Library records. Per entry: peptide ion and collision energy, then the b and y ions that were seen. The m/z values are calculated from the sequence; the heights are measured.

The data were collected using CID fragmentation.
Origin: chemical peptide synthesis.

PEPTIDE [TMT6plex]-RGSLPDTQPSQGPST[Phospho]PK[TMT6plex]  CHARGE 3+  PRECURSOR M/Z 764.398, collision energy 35
(322.2081 1) (b4^2)
(370.7345 4) (b5^2)
(371.1909 1) (y4^2)
(376.2757 9) (y1)
(386.2713 3) (b1)
(419.7173 2) (y5^2)
(428.2479 43) (b6^2)
(443.2928 1) (b2)
(448.2280 4) (y6^2)
(473.3285 100) (y2)
(478.7718 3) (b7^2)
(512.2573 4) (y7^2)
(530.3248 5) (b3)
(542.8011 22) (b8^2)
(555.7733 5) (y8^2)
(591.3275 5) (b9^2)
(604.2997 20) (y9^2)
(634.8434 10) (b10^2)
(643.4089 11) (b4)
(654.3425 1) (y3)
(668.3290 2) (y10^2)
(698.8727 31) (b11^2)
(718.8528 13) (y11^2)
(727.3835 26) (b12^2)
(740.4617 10) (b5)
(741.3745 12) (y4)
(775.9099 2) (b13^2)
(776.3663 4) (y12^2)
(819.4258 8) (b14^2)
(824.8927 7) (y13^2)
(838.4273 6) (y5)
(855.4886 13) (b6)
(881.4347 2) (y14^2)
(895.4488 9) (y6)
(909.9329 6) (b15^2)
(953.4615 2) (y16^2)
(956.5363 4) (b7)
(958.4592 2) (b16^2)
(1023.5073 2) (y7)
(1084.5948 21) (b8)
(1110.5394 2) (y8)
(1207.5922 10) (y9)
(1268.6797 3) (b10)
(1396.7382 3) (b11)
(1436.6984 6) (y11)
(1453.7596 2) (b12)

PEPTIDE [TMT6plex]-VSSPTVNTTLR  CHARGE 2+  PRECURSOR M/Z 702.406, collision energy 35
(288.2030 1) (y2)
(302.6743 2) (y5^2)
(329.2386 36) (b1)
(389.2507 3) (y3)
(416.2707 23) (b2)
(490.2984 9) (y4)
(503.3027 33) (b3)
(600.3555 1) (b4)
(604.3413 9) (y5)
(800.4716 39) (b6)
(804.4574 4) (y7)
(901.5101 56) (y8)
(914.5145 17) (b7)
(988.5422 28) (y9)
(1015.5621 9) (b8)
(1075.5742 100) (y10)
(1116.6099 11) (b9)
(1229.6938 16) (b10)

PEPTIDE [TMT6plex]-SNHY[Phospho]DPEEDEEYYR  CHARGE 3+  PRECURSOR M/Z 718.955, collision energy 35
(284.6557 9) (b3^2)
(317.2022 2) (b1)
(338.1823 3) (y2)
(406.1705 16) (b4^2)
(431.2452 7) (b2)
(463.6840 100) (b5^2)
(501.2456 9) (y3)
(502.2038 2) (y7^2)
(512.2104 3) (b6^2)
(566.7251 2) (y8^2)
(568.3041 17) (b3)
(576.7316 16) (b7^2)
(615.2515 49) (y9^2)
(630.2882 9) (y4)
(641.2529 13) (b8^2)
(672.7650 8) (y10^2)
(698.7664 30) (b9^2)
(759.3308 13) (y5)
(763.2877 9) (b10^2)
(794.2798 3) (y11^2)
(811.3337 4) (b4)
(827.8090 11) (b11^2)
(862.8093 3) (y12^2)
(874.3577 14) (y6)
(909.3407 9) (b12^2)
(919.8307 2) (y13^2)
(926.3607 79) (b5)
(990.8724 5) (b13^2)
(1003.4003 19) (y7)
(1023.4135 1) (b6)
(1132.4429 4) (y8)
(1152.4561 1) (b7)
(1229.4957 40) (y9)
(1281.4987 2) (b8)
(1344.5226 5) (y10)

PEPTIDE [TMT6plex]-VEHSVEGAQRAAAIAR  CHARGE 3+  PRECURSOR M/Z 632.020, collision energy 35
(246.1561 6) (y2)
(251.1608 2) (y5^2)
(298.1737 13) (b3^2)
(329.2386 19) (b1)
(341.6897 20) (b4^2)
(359.2401 6) (y3)
(391.2239 4) (b5^2)
(428.7592 2) (y8^2)
(430.2773 17) (y4)
(455.7452 17) (b6^2)
(458.2812 41) (b2)
(464.2778 6) (y9^2)
(484.2560 31) (b7^2)
(492.7885 100) (y10^2)
(501.3144 19) (y5)
(519.7745 15) (b8^2)
(557.3098 6) (y11^2)
(572.3515 41) (y6)
(583.8038 15) (b9^2)
(595.3401 28) (b3)
(606.8440 17) (y12^2)
(650.3600 22) (y13^2)
(661.8544 22) (b10^2)
(682.3721 19) (b4)
(697.3729 9) (b11^2)
(718.8895 48) (y14^2)
(728.4526 13) (y7)
(732.8915 17) (b12^2)
(768.4100 80) (b13^2)
(781.4406 15) (b5)
(783.4108 61) (y15^2)
(824.9520 57) (b14^2)
(856.5112 4) (y8)
(860.4706 96) (b15^2)
(910.4832 52) (b6)
(967.5046 17) (b7)
(984.5698 6) (y10)
(1038.5417 4) (b8)
(1166.6003 2) (b9)